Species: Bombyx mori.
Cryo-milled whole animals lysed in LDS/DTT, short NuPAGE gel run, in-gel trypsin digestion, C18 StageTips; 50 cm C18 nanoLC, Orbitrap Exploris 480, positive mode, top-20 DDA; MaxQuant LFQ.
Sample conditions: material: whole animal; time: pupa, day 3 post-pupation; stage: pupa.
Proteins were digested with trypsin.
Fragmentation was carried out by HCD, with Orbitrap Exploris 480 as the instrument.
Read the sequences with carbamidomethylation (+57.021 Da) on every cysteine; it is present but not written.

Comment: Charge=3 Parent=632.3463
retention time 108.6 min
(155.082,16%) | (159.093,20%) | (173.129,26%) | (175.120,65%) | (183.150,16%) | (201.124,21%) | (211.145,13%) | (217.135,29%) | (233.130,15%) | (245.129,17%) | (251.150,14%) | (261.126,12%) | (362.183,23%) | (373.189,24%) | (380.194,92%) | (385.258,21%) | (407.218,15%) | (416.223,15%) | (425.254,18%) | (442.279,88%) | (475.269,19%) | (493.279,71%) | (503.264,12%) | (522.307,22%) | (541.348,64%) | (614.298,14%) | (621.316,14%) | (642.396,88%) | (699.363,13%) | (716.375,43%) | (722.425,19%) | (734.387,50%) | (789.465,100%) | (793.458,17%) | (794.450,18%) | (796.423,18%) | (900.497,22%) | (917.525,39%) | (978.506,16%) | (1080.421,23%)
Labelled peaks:
175.120 → y1+ +R
385.258 → y3+ +PL
442.279 → y4+ +G
541.348 → y5+ +V
642.396 → y6+ +T
789.465 → y7+ +F
917.525 → y8+ +Q
380.194 → b3+ +EIH
493.279 → b4+ +I
734.387 → b7+ +PGS
416.223 → b8++ +P
978.506 → b9+ +F
425.254 → y4-NH3+
900.497 → y8-NH3+
362.183 → b3-H2O+
475.269 → b4-H2O+
716.375 → b7-H2O+
407.218 → b8-H2O++
155.082 → internal PG
173.129 → internal TV-CO
183.150 → internal IP-CO
201.124 → internal TV
211.145 → internal IP
217.135 → internal PF-CO
245.129 → internal PF
251.150 → internal IH
373.189 → internal PFQ
614.298 → internal PGSPFQ
Likeliest peptide: EIHIPGSPFQFTVGPLR, probability 99%
Modified residues: none
Chemical formula: C89H135N23O23
Theoretical neutral mass: 1894.0101 Da
Share of listed intensity explained: 84%
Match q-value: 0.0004